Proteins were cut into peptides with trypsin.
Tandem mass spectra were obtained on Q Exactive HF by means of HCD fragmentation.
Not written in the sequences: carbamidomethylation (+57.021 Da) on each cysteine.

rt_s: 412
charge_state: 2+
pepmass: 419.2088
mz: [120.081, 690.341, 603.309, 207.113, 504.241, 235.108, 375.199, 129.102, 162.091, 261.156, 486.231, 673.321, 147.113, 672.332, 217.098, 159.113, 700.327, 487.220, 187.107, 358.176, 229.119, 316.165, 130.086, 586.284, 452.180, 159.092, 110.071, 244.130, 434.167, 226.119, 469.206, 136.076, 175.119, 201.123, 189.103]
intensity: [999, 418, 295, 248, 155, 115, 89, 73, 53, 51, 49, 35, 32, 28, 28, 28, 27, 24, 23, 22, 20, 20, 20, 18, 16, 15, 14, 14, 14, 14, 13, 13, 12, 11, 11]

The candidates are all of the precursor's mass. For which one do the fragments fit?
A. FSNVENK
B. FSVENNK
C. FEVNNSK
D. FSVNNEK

Choice B, FSVENNK.

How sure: 99%
Annotation: y1 (147.113), y2 (261.156), y3 (375.199), y4 (504.241), y5 (603.309), y6 (690.341), b2 (235.108), y1-18 (129.102), y1-17 (130.086), y2-17 (244.130), y3-17 (358.176), y4-18 (486.231), y5-17 (586.284), y6-18 (672.332), y6-17 (673.321), b2-18 (217.098), b3-18 (316.165), a2 (207.113), SV-28 internal (159.113), SV internal (187.107), VE-28 internal (201.123), VE internal (229.119), imm F (120.081)